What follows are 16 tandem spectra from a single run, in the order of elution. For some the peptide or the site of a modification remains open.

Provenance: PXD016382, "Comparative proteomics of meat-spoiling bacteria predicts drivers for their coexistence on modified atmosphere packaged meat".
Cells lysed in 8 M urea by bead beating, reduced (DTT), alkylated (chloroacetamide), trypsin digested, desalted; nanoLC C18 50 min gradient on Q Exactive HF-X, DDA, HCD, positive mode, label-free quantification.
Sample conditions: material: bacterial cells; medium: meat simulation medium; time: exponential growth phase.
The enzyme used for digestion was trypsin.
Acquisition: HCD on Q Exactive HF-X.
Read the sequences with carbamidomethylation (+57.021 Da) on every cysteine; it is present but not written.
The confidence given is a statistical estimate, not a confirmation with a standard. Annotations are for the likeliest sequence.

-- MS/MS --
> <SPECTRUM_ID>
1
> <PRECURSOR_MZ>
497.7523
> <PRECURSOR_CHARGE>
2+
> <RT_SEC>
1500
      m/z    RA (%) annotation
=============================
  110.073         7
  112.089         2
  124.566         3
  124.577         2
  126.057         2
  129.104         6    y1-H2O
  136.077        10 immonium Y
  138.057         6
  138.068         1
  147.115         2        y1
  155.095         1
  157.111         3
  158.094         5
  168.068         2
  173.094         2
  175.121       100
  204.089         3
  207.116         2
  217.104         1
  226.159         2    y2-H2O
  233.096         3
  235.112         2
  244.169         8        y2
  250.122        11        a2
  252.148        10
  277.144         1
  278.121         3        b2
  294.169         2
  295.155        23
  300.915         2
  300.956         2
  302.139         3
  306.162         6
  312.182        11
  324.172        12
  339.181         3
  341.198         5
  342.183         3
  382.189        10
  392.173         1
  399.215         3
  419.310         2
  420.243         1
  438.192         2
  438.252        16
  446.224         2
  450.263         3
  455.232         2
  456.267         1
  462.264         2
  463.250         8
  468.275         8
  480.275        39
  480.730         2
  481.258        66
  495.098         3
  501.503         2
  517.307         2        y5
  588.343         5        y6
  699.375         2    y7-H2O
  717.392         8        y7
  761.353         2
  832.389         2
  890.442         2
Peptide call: NYEATTAPK
Probability correct: 90%
Could also be: -

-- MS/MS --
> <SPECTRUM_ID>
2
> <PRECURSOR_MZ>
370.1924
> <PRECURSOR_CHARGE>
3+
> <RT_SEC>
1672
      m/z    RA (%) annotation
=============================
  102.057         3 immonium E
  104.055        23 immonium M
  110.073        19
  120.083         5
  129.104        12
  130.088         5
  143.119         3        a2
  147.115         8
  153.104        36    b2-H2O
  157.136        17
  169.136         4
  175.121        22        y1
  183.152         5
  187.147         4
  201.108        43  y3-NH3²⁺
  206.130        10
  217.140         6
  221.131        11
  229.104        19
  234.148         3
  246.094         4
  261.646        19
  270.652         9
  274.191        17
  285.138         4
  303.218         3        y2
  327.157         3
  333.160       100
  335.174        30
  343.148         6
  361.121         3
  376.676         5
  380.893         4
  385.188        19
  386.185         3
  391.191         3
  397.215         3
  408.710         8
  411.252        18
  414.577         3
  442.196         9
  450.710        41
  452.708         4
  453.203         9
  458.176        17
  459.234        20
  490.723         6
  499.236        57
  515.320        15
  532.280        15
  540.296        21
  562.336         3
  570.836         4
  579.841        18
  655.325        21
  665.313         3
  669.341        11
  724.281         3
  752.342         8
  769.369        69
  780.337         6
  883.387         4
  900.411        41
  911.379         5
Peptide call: VAMIEM[Oxidation]DKR
Probability correct: 70%
Could also be: VAM[Oxidation]IEMDKR (prob. 10%); anything else (prob. 20%)
Too few site-determining ions to place the modification firmly.

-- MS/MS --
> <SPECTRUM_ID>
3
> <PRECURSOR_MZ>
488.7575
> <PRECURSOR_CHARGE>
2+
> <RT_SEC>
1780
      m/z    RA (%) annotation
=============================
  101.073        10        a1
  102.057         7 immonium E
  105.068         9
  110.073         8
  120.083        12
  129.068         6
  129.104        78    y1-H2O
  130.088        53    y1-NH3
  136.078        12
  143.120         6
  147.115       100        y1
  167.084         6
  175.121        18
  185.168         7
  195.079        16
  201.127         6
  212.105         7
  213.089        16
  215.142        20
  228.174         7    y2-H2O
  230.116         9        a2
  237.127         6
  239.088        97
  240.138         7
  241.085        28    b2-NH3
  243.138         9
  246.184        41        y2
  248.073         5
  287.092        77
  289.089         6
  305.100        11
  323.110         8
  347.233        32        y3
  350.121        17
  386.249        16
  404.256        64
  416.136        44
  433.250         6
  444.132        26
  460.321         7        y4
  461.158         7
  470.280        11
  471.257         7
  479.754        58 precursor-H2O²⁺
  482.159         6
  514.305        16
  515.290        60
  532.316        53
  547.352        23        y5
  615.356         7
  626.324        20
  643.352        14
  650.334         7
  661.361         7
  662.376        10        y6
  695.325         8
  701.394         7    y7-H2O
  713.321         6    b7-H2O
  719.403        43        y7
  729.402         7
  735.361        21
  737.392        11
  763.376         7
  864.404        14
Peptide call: QEGDSLTVK
Probability correct: 99%
Could also be: -
Species: Carnobacterium divergens

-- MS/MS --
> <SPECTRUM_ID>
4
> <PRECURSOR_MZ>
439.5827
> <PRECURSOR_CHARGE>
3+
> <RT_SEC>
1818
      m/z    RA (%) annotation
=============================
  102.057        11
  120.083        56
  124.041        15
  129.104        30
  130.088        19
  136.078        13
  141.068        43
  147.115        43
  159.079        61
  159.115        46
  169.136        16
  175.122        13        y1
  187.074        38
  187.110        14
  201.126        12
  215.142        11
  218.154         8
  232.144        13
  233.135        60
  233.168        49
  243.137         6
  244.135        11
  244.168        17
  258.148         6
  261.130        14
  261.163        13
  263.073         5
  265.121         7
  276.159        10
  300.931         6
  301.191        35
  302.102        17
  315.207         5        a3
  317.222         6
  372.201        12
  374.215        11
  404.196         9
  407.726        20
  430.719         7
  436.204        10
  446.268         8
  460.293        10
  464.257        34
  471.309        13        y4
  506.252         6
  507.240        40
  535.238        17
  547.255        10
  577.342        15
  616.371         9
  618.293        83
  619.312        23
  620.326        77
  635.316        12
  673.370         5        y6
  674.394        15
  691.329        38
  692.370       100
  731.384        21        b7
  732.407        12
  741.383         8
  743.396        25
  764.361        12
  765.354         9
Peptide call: IQTTSLSDPAKR
Probability correct: 90%
Could also be: -
Species: Carnobacterium divergens

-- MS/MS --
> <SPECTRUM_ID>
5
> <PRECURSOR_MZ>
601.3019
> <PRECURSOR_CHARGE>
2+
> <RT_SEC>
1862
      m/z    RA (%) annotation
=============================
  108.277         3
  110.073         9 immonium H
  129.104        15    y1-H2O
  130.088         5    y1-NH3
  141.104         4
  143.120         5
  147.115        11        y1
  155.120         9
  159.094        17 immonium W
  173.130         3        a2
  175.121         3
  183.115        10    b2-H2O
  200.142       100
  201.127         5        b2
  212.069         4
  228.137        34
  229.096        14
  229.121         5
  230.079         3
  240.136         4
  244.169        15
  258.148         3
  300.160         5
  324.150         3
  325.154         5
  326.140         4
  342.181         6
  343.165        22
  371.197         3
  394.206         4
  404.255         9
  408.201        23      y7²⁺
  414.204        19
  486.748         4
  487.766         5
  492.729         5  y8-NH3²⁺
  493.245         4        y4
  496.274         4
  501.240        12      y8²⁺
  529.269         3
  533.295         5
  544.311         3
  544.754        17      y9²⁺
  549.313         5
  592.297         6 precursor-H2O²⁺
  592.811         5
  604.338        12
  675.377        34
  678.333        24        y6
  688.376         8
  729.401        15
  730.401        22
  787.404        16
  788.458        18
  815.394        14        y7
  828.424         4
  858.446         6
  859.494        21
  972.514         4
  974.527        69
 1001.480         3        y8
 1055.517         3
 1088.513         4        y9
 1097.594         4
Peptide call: ISWHGQSCVK
Probability correct: 99%
Could also be: -

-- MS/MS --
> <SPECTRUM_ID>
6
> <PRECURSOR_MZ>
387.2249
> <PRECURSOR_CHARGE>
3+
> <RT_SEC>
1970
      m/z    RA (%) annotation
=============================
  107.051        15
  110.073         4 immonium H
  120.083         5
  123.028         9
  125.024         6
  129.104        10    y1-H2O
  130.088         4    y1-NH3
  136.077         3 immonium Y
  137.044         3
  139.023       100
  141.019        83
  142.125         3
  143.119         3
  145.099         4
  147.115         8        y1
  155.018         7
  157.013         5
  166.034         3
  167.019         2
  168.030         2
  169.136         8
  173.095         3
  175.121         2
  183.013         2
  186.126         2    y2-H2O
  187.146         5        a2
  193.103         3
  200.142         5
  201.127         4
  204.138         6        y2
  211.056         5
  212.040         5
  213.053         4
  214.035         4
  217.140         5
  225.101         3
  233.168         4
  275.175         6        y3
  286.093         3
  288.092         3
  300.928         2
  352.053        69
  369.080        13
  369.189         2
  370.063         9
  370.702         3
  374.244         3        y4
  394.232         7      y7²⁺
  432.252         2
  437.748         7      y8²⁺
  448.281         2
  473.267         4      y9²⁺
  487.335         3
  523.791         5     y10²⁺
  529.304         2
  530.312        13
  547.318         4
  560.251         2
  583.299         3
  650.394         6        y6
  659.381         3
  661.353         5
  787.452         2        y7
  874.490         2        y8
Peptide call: ITASHYIVAGK
Probability correct: 90%
Could also be: -
Species: Carnobacterium divergens

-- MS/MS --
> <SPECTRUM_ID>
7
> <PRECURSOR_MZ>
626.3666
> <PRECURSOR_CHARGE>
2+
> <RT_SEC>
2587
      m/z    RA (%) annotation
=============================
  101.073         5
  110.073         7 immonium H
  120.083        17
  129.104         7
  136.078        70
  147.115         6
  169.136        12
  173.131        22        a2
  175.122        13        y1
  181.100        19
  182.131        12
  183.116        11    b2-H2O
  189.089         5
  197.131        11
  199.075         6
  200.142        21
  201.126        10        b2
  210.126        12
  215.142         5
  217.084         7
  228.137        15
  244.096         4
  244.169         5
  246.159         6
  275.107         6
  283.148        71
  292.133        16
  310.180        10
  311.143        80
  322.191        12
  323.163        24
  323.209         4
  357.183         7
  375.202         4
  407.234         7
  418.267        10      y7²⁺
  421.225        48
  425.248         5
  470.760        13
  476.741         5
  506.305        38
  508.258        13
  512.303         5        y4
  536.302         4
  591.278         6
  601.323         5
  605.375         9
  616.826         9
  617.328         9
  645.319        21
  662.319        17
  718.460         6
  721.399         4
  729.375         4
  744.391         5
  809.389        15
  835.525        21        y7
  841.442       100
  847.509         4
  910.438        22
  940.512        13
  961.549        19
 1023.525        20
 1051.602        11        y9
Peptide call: SISEPLLISHR
Probability correct: 90%
Could also be: -
Probable second peptide in the scan: QVITFATDEAR [z=2] - b2 228.137, y2 246.159, y3 375.202, y5 591.278, y6 662.319, y7 809.389, y8 910.438, y9 1023.525

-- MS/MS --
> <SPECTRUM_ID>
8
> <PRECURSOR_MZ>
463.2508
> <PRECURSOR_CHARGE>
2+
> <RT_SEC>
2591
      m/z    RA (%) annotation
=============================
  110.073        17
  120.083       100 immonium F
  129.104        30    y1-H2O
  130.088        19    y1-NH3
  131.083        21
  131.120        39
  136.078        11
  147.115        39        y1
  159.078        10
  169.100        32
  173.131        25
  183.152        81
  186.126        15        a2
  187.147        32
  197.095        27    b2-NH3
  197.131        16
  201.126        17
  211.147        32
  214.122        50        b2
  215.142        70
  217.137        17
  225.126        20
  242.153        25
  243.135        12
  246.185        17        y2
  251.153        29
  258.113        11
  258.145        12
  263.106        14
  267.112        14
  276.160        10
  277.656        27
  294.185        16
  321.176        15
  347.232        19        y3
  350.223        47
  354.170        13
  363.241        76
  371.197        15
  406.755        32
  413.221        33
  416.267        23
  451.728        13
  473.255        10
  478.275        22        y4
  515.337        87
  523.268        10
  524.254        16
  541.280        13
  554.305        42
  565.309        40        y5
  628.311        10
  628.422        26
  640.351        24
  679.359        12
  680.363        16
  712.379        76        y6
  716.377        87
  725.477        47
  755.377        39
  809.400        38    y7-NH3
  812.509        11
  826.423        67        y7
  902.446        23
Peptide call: VNFSMTVK
Probability correct: 99%
Could also be: -
Probable second peptide in the scan: LQELFDVQHEK [z=3] - b2 242.153, y2 276.160, b3 371.197, y3 413.221, y4 541.280, y5 640.351, y6 755.377, y7 902.446

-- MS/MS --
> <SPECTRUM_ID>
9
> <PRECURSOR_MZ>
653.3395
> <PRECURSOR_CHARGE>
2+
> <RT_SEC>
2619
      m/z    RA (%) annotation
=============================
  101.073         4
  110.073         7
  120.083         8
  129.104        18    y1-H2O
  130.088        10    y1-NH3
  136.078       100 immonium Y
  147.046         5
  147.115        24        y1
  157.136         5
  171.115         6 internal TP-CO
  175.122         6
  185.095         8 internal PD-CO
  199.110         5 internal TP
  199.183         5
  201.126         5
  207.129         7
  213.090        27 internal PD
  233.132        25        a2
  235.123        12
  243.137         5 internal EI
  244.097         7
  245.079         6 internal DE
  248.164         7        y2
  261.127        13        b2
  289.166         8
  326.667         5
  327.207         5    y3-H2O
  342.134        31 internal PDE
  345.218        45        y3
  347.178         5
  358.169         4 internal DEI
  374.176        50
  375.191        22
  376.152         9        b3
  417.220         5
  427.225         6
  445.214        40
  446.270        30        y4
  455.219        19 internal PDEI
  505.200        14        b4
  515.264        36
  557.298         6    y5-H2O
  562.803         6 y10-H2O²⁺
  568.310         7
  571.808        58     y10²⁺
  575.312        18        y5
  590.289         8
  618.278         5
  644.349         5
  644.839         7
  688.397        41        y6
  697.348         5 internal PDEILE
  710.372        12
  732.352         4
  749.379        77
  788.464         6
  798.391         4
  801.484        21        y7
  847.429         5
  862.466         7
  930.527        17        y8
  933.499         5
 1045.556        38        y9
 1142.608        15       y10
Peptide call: YPDEILETPTK
Probability correct: 99%
Could also be: -
Species: Carnobacterium divergens

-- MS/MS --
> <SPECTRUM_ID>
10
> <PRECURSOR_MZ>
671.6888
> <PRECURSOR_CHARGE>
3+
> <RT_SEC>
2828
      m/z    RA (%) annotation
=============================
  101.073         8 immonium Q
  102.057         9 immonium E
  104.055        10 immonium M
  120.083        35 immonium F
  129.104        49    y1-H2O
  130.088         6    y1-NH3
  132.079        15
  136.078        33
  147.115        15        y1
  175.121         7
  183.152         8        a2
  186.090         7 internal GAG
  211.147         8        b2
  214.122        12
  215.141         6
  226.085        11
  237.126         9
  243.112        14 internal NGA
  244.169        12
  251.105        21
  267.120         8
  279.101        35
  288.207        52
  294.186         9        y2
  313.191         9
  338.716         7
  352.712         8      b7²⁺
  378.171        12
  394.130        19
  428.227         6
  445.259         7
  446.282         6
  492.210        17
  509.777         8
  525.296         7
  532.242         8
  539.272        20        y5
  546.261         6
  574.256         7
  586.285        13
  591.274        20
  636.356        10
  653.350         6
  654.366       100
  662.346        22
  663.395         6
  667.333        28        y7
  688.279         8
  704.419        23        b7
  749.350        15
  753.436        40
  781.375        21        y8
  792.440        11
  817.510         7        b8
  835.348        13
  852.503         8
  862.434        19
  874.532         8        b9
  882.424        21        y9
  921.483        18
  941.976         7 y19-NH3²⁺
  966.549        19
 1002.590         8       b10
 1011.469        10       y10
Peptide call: IPLSHGVLGQETNGAGGMFK
Probability correct: 99%
Could also be: -
Probable second peptide in the scan: DYVNVVPPGDIR [z=2] - y1 175.121, b2 279.101, y2 288.207, b3 378.171, y6 654.366, y7 753.436, y8 852.503, y9 966.549

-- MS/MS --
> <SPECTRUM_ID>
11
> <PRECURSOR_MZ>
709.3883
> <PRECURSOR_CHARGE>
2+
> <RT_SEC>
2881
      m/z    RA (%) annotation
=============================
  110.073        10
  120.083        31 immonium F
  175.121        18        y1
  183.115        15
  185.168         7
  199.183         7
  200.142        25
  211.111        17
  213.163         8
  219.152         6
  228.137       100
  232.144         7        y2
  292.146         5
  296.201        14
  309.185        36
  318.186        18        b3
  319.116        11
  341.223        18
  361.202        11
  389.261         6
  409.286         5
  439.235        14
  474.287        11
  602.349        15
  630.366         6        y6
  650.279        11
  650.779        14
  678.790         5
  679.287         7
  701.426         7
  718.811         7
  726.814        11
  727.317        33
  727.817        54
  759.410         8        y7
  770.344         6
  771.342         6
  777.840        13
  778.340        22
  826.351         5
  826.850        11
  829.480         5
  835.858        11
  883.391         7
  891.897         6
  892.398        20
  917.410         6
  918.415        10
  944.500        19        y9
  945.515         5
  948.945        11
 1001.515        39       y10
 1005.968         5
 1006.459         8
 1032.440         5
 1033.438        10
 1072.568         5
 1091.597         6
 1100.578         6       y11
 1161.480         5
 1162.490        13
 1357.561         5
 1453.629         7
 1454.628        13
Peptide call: LGFVGGQEGEVIGR
Probability correct: 90%
Could also be: -
Probable second peptide in the scan: INILDTPGHEDFSEDTYR [z=3] - b2 228.137, b3 341.223, y3 439.235, y6 770.344, y7 917.410, y8 1032.440, y9 1161.480

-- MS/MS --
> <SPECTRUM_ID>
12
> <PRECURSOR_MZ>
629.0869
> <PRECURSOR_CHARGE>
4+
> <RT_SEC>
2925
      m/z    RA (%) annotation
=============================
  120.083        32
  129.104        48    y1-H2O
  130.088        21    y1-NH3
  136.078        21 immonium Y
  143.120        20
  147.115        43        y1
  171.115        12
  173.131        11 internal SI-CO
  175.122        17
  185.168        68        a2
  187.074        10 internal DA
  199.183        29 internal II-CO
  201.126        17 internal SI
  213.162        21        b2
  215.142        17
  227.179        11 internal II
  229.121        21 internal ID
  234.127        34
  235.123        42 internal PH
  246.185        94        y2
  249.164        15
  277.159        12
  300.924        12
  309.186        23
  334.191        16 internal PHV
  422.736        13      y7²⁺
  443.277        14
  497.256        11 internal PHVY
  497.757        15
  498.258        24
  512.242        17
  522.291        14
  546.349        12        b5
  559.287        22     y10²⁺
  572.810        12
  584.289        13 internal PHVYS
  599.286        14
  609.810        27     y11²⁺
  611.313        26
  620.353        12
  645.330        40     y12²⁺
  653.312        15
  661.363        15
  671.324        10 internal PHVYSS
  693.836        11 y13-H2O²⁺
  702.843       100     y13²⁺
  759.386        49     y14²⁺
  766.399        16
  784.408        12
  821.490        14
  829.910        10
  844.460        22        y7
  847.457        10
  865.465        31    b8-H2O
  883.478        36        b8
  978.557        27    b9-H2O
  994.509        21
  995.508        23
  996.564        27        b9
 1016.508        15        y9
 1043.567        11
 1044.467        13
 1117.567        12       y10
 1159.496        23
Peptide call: VIPHVYSSIIDATTGDTRPEDVK
Probability correct: 99%
Could also be: -

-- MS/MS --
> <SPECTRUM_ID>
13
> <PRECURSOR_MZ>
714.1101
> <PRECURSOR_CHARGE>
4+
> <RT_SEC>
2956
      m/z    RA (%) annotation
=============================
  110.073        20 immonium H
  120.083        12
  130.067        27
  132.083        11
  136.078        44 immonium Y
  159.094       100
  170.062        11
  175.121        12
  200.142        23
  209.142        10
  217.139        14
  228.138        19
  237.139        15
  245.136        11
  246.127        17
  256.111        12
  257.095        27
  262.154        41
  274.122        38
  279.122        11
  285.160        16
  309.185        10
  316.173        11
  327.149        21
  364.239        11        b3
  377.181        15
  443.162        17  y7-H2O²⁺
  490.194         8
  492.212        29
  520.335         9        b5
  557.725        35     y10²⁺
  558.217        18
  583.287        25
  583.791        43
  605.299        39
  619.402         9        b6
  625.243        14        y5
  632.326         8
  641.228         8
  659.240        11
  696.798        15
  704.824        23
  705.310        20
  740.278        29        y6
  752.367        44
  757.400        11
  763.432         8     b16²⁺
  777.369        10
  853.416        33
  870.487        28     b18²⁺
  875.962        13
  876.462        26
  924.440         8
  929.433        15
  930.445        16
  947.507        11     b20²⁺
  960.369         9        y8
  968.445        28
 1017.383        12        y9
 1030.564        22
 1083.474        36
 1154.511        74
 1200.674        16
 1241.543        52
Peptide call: LLHGVVGAAGEIGHITVDPGGYDCTCGK
Probability correct: 90%
Could also be: -

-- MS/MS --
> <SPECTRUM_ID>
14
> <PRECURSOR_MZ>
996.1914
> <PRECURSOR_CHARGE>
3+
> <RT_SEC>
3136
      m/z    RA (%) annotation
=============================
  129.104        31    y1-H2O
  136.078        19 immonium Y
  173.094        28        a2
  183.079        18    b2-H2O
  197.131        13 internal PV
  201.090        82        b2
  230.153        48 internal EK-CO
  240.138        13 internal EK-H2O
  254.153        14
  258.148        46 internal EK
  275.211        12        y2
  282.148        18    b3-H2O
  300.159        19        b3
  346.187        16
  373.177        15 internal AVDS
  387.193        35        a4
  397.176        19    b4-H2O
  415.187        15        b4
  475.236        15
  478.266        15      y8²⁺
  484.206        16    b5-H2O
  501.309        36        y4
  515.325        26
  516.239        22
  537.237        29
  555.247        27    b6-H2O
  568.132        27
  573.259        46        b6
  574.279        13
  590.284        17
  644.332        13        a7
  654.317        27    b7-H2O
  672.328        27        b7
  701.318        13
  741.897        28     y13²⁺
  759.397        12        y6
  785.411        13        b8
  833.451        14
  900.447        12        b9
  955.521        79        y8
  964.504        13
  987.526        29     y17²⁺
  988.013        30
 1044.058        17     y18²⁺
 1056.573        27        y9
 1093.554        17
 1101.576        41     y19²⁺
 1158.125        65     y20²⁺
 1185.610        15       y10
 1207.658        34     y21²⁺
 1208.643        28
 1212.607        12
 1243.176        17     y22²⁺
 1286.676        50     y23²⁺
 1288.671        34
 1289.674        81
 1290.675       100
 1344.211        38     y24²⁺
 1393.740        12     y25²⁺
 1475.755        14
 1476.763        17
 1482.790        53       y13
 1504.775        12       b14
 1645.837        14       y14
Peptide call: EAVDSAVIDIAEKYPVTETPVEEPEKK
Probability correct: 99%
Could also be: -
Species: Carnobacterium divergens

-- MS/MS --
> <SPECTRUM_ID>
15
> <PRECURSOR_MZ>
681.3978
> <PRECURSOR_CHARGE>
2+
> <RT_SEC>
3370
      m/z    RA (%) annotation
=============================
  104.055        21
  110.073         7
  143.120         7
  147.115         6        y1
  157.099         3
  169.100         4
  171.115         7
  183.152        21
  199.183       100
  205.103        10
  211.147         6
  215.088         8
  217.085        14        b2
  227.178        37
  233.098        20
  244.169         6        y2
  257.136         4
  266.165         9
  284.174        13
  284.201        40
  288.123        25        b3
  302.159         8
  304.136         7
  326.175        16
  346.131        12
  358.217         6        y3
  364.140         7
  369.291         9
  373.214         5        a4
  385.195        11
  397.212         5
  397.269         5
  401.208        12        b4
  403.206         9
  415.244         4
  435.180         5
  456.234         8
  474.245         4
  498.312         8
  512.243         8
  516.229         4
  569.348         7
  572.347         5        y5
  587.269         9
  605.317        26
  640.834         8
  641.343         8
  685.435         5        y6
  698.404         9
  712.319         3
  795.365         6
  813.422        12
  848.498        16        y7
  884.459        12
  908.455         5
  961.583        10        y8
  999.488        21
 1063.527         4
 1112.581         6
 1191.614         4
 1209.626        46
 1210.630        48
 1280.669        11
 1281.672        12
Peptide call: TDALIYLTINPK
Probability correct: 90%
Could also be: -
Probable second peptide in the scan: IIGLMTMAPIDADEATIHK [z=3] - b2 227.178, y2 284.174, b3 284.201, y4 498.312, y5 569.348, y7 813.422, y8 884.459, y9 999.488, y11 1209.626, y12 1280.669

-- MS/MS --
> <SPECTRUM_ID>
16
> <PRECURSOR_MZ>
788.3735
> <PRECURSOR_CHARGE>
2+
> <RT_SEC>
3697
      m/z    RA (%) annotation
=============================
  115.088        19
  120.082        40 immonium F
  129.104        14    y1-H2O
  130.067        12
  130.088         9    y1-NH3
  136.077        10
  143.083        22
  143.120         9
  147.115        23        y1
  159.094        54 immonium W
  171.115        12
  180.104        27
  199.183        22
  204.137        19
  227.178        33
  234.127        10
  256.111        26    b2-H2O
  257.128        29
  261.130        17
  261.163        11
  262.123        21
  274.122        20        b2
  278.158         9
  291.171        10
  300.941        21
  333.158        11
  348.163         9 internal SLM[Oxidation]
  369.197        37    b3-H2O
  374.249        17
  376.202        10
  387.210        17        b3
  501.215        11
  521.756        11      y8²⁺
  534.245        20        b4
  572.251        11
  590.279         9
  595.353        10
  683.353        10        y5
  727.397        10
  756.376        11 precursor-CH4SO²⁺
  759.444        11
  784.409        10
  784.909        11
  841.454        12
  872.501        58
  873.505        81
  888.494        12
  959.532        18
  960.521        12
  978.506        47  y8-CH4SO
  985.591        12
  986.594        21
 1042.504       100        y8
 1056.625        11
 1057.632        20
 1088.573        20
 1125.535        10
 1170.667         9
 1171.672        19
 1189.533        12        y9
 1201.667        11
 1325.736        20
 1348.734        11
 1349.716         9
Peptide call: WSLM[Oxidation]PFDFM[Oxidation]ELK
Probability correct: 90%
Could also be: -
Species: Carnobacterium divergens
Probable second peptide in the scan: ILFLEAEDAVLVSR [z=2] - b2 227.178, b3 374.249, y7 759.444, y8 888.494, y9 959.532, y10 1088.573, y11 1201.667, y12 1348.734